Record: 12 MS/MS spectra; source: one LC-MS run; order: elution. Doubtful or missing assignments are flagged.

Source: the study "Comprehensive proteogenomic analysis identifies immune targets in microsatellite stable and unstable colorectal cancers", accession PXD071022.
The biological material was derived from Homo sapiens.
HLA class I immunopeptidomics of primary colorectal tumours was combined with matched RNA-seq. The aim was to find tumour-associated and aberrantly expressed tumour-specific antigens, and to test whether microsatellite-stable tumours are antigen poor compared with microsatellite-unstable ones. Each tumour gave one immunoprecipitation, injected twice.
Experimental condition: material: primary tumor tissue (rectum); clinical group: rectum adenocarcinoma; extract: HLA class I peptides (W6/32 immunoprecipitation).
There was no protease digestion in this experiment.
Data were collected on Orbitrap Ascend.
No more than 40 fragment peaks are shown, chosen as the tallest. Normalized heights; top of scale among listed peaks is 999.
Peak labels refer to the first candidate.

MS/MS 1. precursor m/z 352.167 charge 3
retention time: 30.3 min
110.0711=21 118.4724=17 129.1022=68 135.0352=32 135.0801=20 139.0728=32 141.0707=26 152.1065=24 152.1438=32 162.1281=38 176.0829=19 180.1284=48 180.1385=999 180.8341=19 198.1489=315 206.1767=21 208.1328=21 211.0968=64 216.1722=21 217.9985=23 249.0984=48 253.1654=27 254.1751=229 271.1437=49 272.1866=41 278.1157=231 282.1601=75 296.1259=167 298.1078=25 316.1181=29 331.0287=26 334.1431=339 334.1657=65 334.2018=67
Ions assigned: -
Rank 1: not identified
Measured neutral mass: 1053.479 Da

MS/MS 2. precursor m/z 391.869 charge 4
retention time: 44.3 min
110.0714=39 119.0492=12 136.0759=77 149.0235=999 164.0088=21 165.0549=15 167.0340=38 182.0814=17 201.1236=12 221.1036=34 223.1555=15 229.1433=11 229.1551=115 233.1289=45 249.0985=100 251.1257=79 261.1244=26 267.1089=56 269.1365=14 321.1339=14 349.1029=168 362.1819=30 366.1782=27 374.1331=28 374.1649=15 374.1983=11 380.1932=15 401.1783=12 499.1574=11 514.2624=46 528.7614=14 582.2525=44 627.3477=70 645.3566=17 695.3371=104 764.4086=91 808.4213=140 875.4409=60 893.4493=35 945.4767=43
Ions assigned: -
Rank 1: unknown
Measured neutral mass: 1563.447 Da

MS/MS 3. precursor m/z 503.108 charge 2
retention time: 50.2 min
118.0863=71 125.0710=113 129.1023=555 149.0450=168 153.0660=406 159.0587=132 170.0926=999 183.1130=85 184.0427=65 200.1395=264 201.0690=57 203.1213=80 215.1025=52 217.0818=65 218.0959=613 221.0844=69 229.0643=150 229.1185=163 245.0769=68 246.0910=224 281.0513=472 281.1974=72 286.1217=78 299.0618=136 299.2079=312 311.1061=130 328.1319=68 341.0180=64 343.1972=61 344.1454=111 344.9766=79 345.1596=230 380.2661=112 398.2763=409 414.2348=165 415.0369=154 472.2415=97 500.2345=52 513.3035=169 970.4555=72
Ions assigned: -
Rank 1: no confident match
Measured neutral mass: 1004.201 Da

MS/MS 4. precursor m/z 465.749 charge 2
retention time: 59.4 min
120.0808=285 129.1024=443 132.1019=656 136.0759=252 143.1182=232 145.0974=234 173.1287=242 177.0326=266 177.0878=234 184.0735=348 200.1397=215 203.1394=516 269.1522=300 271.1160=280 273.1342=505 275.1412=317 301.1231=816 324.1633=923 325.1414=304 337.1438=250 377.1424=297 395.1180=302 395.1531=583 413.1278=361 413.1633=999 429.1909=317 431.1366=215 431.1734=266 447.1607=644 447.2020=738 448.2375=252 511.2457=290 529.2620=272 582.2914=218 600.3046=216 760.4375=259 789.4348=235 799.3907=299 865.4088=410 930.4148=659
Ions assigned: 132.1019 y1; 203.1394 y2; 529.2620 b5; 600.3046 b6; 799.3907 b8; 511.2457 b5-H2O; 582.2914 b6-H2O; 173.1287 a2
Rank 1: SLAQEAQAL, probability 0.60; ANLTEAQAL, probability 0.15; TANLEAQAL, probability 0.10
Measured neutral mass: 929.483 Da

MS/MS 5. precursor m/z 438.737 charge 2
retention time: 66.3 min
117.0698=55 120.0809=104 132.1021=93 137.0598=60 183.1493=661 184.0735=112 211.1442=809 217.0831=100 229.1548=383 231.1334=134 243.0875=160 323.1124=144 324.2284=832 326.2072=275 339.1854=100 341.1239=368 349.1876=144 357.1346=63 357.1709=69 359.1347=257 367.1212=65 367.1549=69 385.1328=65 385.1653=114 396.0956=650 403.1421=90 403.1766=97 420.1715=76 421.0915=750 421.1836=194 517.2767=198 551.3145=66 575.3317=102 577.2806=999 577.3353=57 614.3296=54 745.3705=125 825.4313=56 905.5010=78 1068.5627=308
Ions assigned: 132.1021 y1; 229.1548 y2; 349.1876 b4; 577.2806 b6; 745.3705 b8; 211.1442 y2-H2O
Rank 1: PPGPPMAPL, probability 0.50; MPPPPGPAL, probability 0.25
Measured neutral mass: 875.459 Da

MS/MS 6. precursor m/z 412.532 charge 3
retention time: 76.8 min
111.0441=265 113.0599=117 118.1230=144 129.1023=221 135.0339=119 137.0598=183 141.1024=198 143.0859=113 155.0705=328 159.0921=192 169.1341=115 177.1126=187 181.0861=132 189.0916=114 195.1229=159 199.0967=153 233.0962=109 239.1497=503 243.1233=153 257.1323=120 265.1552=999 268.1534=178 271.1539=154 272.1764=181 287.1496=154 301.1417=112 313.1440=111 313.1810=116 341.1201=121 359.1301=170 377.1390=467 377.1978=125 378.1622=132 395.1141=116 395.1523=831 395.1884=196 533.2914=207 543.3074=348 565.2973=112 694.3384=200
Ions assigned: -
Rank 1: unassigned
Measured neutral mass: 1234.574 Da

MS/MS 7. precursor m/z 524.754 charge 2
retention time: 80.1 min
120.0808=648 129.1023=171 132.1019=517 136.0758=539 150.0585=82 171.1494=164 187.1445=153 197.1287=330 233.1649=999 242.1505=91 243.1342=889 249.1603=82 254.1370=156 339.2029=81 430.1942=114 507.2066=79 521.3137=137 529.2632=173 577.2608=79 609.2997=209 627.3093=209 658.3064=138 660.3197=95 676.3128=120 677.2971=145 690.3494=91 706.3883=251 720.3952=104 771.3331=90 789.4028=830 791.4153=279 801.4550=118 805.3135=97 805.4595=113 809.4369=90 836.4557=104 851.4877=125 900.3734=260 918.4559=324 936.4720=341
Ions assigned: 132.1019 y1; 577.2608 y5; 690.3494 y6; 529.2632 b5; 900.3734 b8-NH3
Rank 1: TEQIGQEML, probability 0.75
Measured neutral mass: 1047.493 Da

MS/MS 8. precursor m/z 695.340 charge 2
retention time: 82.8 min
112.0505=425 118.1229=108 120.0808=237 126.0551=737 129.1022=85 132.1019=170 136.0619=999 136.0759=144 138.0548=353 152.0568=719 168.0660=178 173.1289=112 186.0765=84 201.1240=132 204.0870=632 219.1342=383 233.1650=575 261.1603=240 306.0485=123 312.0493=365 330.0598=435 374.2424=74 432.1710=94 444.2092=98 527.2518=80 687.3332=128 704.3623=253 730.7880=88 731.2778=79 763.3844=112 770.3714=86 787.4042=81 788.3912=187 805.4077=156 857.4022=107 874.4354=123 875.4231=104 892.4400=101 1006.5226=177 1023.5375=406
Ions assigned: -
Rank 1: none found
Measured neutral mass: 1388.665 Da

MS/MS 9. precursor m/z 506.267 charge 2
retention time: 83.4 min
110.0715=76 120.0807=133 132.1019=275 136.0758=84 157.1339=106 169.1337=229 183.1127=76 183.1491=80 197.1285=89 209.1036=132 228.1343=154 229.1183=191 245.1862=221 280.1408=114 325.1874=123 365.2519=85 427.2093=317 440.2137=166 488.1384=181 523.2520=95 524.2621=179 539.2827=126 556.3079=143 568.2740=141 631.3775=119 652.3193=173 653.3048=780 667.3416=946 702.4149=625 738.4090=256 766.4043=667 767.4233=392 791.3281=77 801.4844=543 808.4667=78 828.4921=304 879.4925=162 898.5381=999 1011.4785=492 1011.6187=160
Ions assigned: 209.1036 b2; 280.1408 b3; 427.2093 b4; 524.2621 b5; 653.3048 b6; 228.1343 y2-H2O; 229.1183 y2-NH3; 110.0715 Imm-H; 120.0807 Imm-F
Rank 1: HAAFPELQV, probability 0.85
Formula: C47H70N12O13
From protein: FGGY carbohydrate kinase domain-containing protein (FGGY, Q96C11)
Organism: Homo sapiens
Measured neutral mass: 1010.519 Da
Order not shown by the fragments: H1-A2, L7-V9

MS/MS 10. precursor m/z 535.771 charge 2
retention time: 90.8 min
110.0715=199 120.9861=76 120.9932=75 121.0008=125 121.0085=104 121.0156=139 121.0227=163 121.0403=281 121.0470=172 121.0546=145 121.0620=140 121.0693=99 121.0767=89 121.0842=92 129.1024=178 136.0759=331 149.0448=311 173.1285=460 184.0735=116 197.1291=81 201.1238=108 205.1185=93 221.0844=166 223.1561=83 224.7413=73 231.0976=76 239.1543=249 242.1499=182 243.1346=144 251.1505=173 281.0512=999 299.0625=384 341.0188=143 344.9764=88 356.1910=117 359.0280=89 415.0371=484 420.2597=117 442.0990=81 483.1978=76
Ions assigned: -
Rank 1: none found
Measured neutral mass: 1069.527 Da

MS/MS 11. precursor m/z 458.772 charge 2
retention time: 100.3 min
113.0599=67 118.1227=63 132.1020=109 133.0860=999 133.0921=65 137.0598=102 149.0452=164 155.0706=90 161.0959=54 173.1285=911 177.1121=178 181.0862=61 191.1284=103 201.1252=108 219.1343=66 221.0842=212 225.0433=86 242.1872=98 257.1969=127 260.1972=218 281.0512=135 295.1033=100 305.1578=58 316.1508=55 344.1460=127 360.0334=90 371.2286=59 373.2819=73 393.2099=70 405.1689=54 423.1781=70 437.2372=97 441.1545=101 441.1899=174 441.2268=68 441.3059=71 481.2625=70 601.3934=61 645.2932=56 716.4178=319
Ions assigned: 132.1020 y1; 260.1972 y2; 373.2819 y3; 601.3934 y5; 716.4178 y6; 201.1252 b2; 316.1508 b3; 242.1872 y2-H2O; 173.1285 a2; 344.1460 internal LDD
Rank 1: SLDDIIKL, probability 0.85
Formula: C41H73N9O14
Measured neutral mass: 915.529 Da
Order not shown by the fragments: S1-L2, D4-I5

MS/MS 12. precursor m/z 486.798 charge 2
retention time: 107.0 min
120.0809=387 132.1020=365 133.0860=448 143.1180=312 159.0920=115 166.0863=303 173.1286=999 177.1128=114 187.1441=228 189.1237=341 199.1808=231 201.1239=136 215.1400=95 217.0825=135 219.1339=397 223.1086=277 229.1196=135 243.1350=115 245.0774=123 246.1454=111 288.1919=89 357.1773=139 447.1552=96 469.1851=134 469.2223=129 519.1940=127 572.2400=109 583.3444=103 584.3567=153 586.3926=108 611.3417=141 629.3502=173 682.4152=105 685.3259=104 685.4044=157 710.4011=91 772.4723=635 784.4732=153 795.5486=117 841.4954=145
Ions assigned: 132.1020 y1; 189.1237 y2; 288.1919 y3; 586.3926 y6; 772.4723 y7; 201.1239 b2; 685.4044 b6; 784.4732 b7; 841.4954 b8; 173.1286 a2; 159.0920 Imm-W
Rank 1: SLWKGLVGI, probability 0.90
Formula: C47H77N11O11
From protein: ER membrane protein complex subunit 5 (MMGT1, Q8N4V1)
Organism: Homo sapiens
Measured neutral mass: 971.581 Da
Order not shown by the fragments: S1-L2, K4-L6